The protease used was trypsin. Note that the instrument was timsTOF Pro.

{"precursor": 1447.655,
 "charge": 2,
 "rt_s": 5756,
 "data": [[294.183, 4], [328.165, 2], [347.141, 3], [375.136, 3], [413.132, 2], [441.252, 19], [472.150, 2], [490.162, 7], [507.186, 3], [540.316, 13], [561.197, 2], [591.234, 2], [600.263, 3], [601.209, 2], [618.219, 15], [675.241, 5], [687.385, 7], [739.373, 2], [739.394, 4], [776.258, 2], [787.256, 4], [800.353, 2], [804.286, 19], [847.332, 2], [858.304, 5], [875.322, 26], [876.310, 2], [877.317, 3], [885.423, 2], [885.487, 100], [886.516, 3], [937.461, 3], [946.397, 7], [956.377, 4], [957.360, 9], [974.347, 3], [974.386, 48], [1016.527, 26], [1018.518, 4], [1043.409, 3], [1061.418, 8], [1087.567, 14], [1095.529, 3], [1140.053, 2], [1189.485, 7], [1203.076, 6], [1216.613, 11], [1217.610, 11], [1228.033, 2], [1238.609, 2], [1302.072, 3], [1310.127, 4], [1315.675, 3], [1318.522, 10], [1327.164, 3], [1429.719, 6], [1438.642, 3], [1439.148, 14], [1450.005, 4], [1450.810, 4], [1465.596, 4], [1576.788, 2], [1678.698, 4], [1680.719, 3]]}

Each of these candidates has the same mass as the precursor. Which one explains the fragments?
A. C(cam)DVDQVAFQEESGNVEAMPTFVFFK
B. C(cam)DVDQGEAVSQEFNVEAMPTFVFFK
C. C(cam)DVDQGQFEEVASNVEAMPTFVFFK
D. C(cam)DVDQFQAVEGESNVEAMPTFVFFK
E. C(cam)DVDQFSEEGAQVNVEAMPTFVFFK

Candidate B, C(cam)DVDQGEAVSQEFNVEAMPTFVFFK.

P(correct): 0.99
Peak assignments:
- 294.183: y2
- 347.141: a3
- 375.136: b3
- 441.252: y3
- 472.150: b4-H2O
- 490.162: b4
- 540.316: y4
- 618.219: b5
- 675.241: b6
- 687.385: y5
- 787.256: b7-NH3
- 804.286: b7
- 847.332: a8
- 858.304: b8-NH3
- 875.322: b8
- 885.487: y7
- 946.397: a9
- 956.377: b9-H2O
- 957.360: b9-NH3
- 974.386: b9
- 1016.527: y8
- 1043.409: b10-H2O
- 1061.418: b10
- 1087.567: y9
- 1189.485: b11
- 1203.076: y21++
- 1216.613: y10
- 1217.610: y10 M+1
- 1310.127: y23++
- 1315.675: y11
- 1318.522: b12
- 1429.719: y12
- 1438.642: parent-H2O++
- 1439.148: parent-NH3++
- 1465.596: b13
- 1576.788: y13
- 1678.698: b15